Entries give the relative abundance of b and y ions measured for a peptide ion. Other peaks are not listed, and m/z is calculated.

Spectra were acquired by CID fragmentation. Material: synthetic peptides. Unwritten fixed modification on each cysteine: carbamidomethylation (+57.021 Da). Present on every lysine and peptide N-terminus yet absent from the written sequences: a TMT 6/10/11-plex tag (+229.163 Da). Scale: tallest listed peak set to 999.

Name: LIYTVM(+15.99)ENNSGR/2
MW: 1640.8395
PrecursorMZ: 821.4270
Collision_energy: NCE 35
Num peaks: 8
343.254 999 b1
456.338 999 b2
547.258 500 y5
619.402 999 b3
720.449 500 b4
1023.452 500 y9
1186.516 999 y10
1299.600 500 y11

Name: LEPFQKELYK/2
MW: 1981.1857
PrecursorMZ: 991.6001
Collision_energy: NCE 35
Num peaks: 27
343.254 100 b1
376.276 120 y1
472.297 340 b2
539.339 130 y2
569.350 40 b3
569.865 10 y5++
601.371 20 b6++
633.895 40 y6++
652.423 170 y3
665.892 110 b7++
707.429 30 y7++
716.418 40 b4
722.434 80 b8++
755.955 999 y8++
781.466 120 y4
803.966 140 b9++
820.477 200 y9++
844.477 80 b5
1138.724 130 y5
1201.734 80 b6
1266.782 60 y6
1330.777 180 b7
1413.851 30 y7
1443.861 110 b8
1510.903 539 y8
1606.925 110 b9
1639.946 90 y9

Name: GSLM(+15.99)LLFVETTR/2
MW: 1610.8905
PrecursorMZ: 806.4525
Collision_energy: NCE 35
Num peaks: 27
276.167 49 y2
287.192 122 b1
374.224 268 b2
376.701 353 y6++
377.214 621 y3
433.243 49 y7++
487.308 341 b3
489.785 171 y8++
506.257 231 y4
563.302 12 y9++
605.325 280 y5
619.844 24 y10++
634.343 231 b4
663.360 37 y11++
747.427 426 b5
752.394 999 y6
860.511 573 b6
865.478 366 y7
978.562 317 y8
1007.580 426 b7
1106.648 353 b8
1125.597 183 y9
1235.691 646 b9
1238.681 85 y10
1325.713 73 y11
1336.738 110 b10
1437.786 122 b11

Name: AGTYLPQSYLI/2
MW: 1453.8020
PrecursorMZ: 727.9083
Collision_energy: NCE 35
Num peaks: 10
245.186 100 y2
408.249 100 y3
622.340 300 b4
623.340 100 y5
720.393 999 y6
735.424 500 b5
833.477 50 y7
960.535 50 b7
1047.567 100 b8
1210.631 350 b9

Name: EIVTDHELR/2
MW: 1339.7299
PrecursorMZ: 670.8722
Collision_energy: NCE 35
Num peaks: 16
288.203 220 y2
359.213 90 b1
417.246 10 y3
462.753 30 b6++
472.297 80 b2
527.274 140 b7++
554.305 999 y4
571.365 80 b3
583.816 80 b8++
770.379 60 y6
787.440 939 b5
869.448 60 y7
924.499 30 b6
982.532 70 y8
1053.541 200 b7
1166.625 50 b8

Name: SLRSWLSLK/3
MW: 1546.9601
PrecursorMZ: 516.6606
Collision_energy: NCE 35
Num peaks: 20
293.697 213 b3++
317.202 42 b1
337.213 106 b4++
376.276 510 y1
430.286 191 b2
438.281 42 y5++
486.795 85 b6++
489.360 340 y2
530.311 149 b7++
559.848 42 y7++
576.392 999 y3
586.387 128 b3
616.390 85 y8++
673.419 42 b4
689.476 255 y4
859.499 42 b5
875.555 383 y5
962.587 85 y6
972.583 42 b6
1172.699 21 b8

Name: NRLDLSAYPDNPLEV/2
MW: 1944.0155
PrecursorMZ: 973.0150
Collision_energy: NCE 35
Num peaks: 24
344.213 10 b1
457.266 60 y4
500.314 30 b2
571.309 50 y5
581.825 70 b8++
613.398 50 b3
630.351 40 b9++
687.864 609 b10++
728.425 280 b4
744.886 350 b11++
783.388 230 y7
793.412 230 b12++
841.509 120 b5
849.954 220 b13++
914.476 999 b14++
928.541 60 b6
946.452 90 y8
999.578 130 b7
1017.489 10 y9
1162.642 619 b8
1217.605 50 y11
1259.695 10 b9
1374.721 270 b10
1488.764 140 b11

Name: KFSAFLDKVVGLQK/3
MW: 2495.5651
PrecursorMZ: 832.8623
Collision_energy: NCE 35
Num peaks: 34
367.752 11 b2++
376.276 150 y1
446.786 21 b4++
504.334 107 y2
520.321 32 b5++
587.428 118 b1
615.421 999 y7++
617.418 64 y3
634.376 107 b7++
672.934 86 y8++
674.440 387 y4
729.476 54 y9++
734.497 75 b2
773.508 301 y5
803.011 86 y10++
813.005 279 b8++
821.529 43 b3
838.529 21 y11++
862.539 440 b9++
872.577 107 y6
882.045 32 y12++
892.566 43 b4
912.074 451 b10++
940.584 183 b11++
955.579 150 y13++
997.126 204 b12++
1039.634 64 b5
1061.156 118 b13++
1152.718 75 b6
1229.835 54 y7
1267.745 559 b7
1344.861 21 y8
1457.946 11 y9
1724.071 11 b9

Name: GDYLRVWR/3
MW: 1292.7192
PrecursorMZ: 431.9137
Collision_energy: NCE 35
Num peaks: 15
175.119 60 y1
230.637 20 y3++
287.192 10 b1
308.688 10 y4++
361.198 80 y2
365.230 20 y5++
402.219 789 b2
417.737 220 b5++
446.761 999 y6++
460.267 140 y3
467.271 60 b6++
504.275 10 y7++
560.311 180 b7++
565.282 180 b3
678.366 30 b4

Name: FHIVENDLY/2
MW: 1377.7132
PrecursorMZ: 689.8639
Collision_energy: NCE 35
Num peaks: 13
363.729 10 b4++
428.250 30 b5++
485.271 50 b6++
514.298 30 b2
542.785 999 b7++
599.327 589 b8++
627.382 70 b3
653.278 10 y5
726.450 100 b4
752.346 10 y6
855.493 40 b5
969.536 10 b6
1084.562 30 b7

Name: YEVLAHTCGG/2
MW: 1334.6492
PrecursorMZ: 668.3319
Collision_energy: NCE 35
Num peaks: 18
293.091 95 y3
301.621 32 y6++
393.234 32 b1
394.139 143 y4
471.766 270 b6++
472.219 143 y9++
522.276 682 b2
531.198 460 y5
602.235 476 y6
621.345 270 b3
630.816 317 b9++
715.319 63 y7
734.429 428 b4
805.466 999 b5
814.388 48 y8
942.525 491 b6
943.430 206 y9
1043.572 111 b7

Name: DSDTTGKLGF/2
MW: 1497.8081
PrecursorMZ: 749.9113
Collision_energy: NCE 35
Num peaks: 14
345.197 390 b1
432.229 60 b2
547.256 999 b3
577.816 20 y9++
582.319 669 b7++
638.861 619 b8++
648.304 90 b4
667.372 789 b9++
693.450 90 y4
806.373 50 b6
851.519 140 y6
952.567 949 y7
1067.593 70 y8
1154.625 310 y9